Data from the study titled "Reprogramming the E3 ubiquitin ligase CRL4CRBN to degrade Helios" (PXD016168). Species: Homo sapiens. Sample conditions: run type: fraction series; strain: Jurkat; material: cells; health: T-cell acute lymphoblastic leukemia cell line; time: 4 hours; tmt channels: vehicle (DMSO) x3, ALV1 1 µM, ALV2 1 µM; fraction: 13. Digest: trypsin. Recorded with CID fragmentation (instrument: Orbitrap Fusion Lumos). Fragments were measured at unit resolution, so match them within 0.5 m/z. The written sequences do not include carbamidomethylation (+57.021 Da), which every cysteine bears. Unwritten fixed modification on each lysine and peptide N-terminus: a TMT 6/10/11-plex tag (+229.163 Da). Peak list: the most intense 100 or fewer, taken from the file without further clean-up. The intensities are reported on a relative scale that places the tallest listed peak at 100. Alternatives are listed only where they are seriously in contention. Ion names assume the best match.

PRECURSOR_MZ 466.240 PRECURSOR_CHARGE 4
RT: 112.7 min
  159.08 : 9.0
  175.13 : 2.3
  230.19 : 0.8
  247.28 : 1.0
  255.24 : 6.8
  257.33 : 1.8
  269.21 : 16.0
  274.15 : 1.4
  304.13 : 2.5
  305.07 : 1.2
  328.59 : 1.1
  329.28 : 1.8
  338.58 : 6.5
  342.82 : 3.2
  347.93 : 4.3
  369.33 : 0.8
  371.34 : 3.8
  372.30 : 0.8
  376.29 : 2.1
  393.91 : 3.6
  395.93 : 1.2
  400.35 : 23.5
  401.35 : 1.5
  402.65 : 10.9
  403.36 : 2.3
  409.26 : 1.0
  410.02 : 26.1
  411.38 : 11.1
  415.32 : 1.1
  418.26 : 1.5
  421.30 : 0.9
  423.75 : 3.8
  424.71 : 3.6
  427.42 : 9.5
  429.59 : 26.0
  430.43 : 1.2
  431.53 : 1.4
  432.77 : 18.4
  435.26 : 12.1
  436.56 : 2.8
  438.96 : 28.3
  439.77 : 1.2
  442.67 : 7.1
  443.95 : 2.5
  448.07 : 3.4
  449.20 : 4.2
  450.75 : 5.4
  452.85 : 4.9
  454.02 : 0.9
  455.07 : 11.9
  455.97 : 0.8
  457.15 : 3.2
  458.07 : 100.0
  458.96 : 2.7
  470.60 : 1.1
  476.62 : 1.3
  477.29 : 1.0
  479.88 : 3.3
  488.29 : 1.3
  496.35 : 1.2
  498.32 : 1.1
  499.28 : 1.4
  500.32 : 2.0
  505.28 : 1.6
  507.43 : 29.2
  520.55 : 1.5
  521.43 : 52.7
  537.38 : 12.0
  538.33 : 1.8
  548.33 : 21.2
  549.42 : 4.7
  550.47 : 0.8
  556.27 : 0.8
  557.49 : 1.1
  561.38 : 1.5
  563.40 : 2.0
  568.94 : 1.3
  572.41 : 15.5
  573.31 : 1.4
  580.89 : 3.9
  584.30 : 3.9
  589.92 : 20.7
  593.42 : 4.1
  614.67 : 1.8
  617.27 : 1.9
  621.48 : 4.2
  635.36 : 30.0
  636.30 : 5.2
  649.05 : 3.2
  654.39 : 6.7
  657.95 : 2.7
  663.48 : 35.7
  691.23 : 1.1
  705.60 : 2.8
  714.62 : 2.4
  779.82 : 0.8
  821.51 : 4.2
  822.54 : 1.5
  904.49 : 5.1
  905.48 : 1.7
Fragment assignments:
- 175.13: y1 +R
- 304.13: y2 +E
- 435.26: y3 +M
- 548.33: y4 +L
- 635.36: y5 +S
- 821.51: y6 +W
- 411.38: y6(2+)
- 479.88: y7(2+) +H
- 589.92: y9(2+) +GY
- 663.48: y10(2+) +F
- 400.35: b2 +VA
- 537.38: b3 +H
- 269.21: b3(2+)
- 342.82: b4(2+) +F
- 371.34: b5(2+) +G
- 904.49: b6 +Y
- 452.85: b6(2+)
- 521.43: b7(2+) +H
- 410.02: b8(3+) +W
- 657.95: b9(2+) +S
- 438.96: b9(3+)
- 159.08: immonium W
- 401.35: b2+i
- 538.33: b3+i
- 549.42: y4+i
- 636.30: y5+i
- 822.54: y6+i
- 905.48: b6+i
Peptide call: VAHFGYHWSLMER
Confidence: very strong, 99%
Lower-ranked matches: none
Mods: only the fixed ones
Chemical formula: C84[13C]4H125N22[15N]O20S
Calculated mass: 1860.9296 Da
Explained intensity: 49%
Bond coverage: 11 of 12
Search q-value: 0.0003
Protein's organism: Homo sapiens